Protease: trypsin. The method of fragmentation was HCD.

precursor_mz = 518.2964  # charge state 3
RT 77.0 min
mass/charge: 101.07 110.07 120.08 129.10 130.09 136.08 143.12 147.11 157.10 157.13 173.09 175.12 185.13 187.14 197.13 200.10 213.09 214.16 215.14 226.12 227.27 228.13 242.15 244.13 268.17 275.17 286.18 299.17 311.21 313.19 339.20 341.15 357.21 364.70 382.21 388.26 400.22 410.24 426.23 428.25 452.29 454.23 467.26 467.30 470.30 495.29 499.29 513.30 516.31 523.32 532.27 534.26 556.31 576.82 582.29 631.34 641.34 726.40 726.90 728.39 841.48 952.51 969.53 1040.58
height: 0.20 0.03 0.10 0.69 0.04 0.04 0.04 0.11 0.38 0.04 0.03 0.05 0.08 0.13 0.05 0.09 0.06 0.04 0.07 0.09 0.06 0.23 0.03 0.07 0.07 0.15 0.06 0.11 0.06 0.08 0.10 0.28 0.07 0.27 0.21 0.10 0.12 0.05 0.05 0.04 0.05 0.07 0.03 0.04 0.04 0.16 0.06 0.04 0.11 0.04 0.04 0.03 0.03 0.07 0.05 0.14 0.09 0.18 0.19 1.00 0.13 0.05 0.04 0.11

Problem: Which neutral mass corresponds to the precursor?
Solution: Take the m/z, subtract 1.00728, multiply what remains by 3, and you get 1551.867 Da.

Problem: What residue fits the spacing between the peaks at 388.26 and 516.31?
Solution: The observed gap, 128.05, agrees with the residue mass of glutamine (Q), 128.06.

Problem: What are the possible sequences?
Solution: (+43.01)-LAATIAQLPDQIGAK (confidence 90%)

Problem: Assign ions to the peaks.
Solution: 147.11 y1+ | 275.17 y3+ | 388.26 y4+ | 516.31 y5+ | 631.34 y6+ | 728.39 y7+ | 364.70 y7++ | 841.48 y8+ | 969.53 y9+ | 1040.58 y10+ | 157.10 b1+ | 228.13 b2+ | 299.17 b3+ | 400.22 b4+ | 513.30 b5+ | 130.09 y1-NH3+ | 499.29 y5-NH3+ | 952.51 y9-NH3+ | 382.21 b4-H2O+ | 495.29 b5-H2O+ | 129.10 a1+ | 157.13 int IA-CO | 173.09 int AT | 185.13 int IA | 187.14 int TI-CO | 197.13 int TI-H2O | 200.10 int AQ | 213.09 int PD | 214.16 int QL-CO | 215.14 int TI | 226.12 int AAT-H2O | 242.15 int QL | 244.13 int AAT | 268.17 int ATI-H2O | 286.18 int ATI | 313.19 int IAQ | 339.20 int QLP | 341.15 int PDQ | 357.21 int AATI | 410.24 int AQLP | 454.23 int QLPD | 582.29 int PDQIGA | 101.07 imm(Q)

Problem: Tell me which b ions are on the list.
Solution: b1, b2, b3, b4 and b5.

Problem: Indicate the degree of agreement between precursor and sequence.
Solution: Theoretical m/z 518.2946; mass error +3.4 ppm.

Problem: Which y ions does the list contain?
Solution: y1, y3, y4, y5, y6, y7, y8, y9 and y10.

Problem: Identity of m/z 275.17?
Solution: m/z 275.17 is identified as y3+, representing the last 3 residues (GAK), charge 1+.